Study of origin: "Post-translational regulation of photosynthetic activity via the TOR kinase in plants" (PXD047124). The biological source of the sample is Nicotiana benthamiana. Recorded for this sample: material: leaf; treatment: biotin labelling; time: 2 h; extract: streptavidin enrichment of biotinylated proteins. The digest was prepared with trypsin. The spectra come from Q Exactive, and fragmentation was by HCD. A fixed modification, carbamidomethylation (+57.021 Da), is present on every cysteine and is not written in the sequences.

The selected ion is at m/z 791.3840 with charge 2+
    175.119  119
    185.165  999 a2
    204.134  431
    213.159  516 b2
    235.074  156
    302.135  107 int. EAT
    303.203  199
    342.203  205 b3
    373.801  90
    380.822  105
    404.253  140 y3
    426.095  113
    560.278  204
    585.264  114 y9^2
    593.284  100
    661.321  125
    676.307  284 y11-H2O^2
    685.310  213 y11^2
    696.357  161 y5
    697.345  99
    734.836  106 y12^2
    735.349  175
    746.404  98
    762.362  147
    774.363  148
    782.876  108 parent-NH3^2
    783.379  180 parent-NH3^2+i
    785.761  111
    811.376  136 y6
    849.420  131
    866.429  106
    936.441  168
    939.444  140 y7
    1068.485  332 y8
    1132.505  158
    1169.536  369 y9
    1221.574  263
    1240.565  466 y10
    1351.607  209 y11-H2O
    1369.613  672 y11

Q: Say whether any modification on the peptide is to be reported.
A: The answer is no.

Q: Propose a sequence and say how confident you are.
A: IVEATEQDYEKEK (prob. 99%)

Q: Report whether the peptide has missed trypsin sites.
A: 1, on the C-terminal side of K11.

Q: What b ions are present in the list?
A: b2 and b3.

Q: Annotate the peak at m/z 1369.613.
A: The m/z 1369.613 peak is y11, meaning the last 11 residues (EATEQDYEKEK), charge 1+.